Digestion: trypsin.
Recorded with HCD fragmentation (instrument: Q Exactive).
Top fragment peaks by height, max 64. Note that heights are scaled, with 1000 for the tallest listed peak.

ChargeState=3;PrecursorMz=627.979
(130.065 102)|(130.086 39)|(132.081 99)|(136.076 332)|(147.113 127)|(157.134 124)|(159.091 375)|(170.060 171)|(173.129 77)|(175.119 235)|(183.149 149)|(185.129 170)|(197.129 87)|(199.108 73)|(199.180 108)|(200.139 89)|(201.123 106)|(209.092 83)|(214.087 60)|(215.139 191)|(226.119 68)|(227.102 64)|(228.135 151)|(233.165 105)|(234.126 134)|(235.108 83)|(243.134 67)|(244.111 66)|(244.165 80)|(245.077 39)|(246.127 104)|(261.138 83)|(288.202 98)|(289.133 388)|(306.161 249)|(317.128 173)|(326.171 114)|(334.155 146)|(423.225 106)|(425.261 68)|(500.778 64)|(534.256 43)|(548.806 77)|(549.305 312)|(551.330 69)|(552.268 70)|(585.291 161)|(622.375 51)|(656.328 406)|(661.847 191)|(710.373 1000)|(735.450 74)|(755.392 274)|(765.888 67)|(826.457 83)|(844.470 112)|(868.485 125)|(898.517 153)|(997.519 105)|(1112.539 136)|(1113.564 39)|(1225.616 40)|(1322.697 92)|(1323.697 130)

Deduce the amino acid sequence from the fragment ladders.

The precursor, m/z 627.979 with charge state 3+, has neutral mass 1880.915 Da.

y ladder as read from the C-terminus, with water plus a proton (19.018) as the base:
y1 175.119: +156.101 = R
y2 288.202: +113.083 = L/I
y3 425.261: +137.059 = H
y4 585.291: +160.030 = C(+57.02)
y5 656.328: +71.037 = A
y6 755.392: +99.064 = V
y7 868.485: +113.093 = L/I
y8 997.519: +129.034 = E
y9 1112.539: +115.020 = D
y10 1225.616: +113.077 = L/I
Delta (MH+ - last y): 656.31 = a stretch that the mass alone does not identify

From these steps alone: [656.31]LDELVAC(+57.02)HLR. Leu and Ile weigh the same, so both are written L.

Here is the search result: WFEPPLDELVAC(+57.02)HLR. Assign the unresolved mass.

The gap of 656.31 is WFEPP, calculated 656.296.
Total: 1880.924 Da calculated, 1880.915 Da from the precursor.

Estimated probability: 99%
Matched peaks: 710.37 (y12 2+); 656.33 (y5); 159.09 (Imm-W); 755.39 (y6); 306.16 (a2); 175.12 (y1); 661.85 (y11 2+); 215.14 (int(EL-CO)); 585.29 (y4); 334.16 (b2); 1112.54 (y9); 1323.70 (y11 13C); 868.49 (y7); 326.17 (int(PLD)); 423.23 (int(PPLD)); 997.52 (y8); 288.20 (y2); 1322.70 (y11); 209.09 (int(EP-H2O)); 199.11 (int(EP-CO)); 552.27 (int(PPLDE)); 425.26 (y3); 243.13 (int(EL)); 765.89 (y13-H2O 2+); 227.10 (int(EP)); 1225.62 (y10); 245.08 (int(DE))